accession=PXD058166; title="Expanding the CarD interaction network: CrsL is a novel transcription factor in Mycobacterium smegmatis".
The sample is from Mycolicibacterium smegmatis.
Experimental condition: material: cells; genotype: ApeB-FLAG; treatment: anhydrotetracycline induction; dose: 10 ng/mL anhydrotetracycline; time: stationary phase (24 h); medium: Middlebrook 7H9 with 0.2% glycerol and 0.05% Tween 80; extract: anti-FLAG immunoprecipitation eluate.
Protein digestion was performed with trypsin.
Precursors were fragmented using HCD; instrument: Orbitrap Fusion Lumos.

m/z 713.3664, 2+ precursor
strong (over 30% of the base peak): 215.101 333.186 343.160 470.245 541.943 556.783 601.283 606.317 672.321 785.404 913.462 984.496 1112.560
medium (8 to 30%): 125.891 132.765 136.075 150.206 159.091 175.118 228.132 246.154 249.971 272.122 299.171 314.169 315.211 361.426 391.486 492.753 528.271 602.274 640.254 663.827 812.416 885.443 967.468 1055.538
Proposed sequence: VDVGAAQLAMHSAR
ID confidence: almost certain, 99%
Modified residues: none
Mass error: -0.8 ppm
Cleavages seen: 13 of 13
Protein: Probable M18 family aminopeptidase 2 (apeB, I7FLC6)
Position in protein: 386-399
Protein's organism: Mycolicibacterium smegmatis
Neutral mass: 1424.718 Da
Cleavage: one end was not made by the enzyme
Fragment matches:
  175.118 y(1)
  246.154 y(2)
  333.186 y(3)
  470.245 y(4)
  601.283 y(5)
  672.321 y(6)
  785.404 y(7)
  913.462 y(8)
  984.496 y(9)
  492.753 y(9)^2+
  1055.538 y(10)
  528.271 y(10)^2+
  1112.560 y(11)
  556.783 y(11)^2+
  606.317 y(12)^2+
  663.827 y(13)^2+
  215.101 b(2)
  314.169 b(3)
  967.468 y(9)-NH3
  228.132 int VGA
  272.122 int DVG
  299.171 int VGAA
  343.160 int DVGA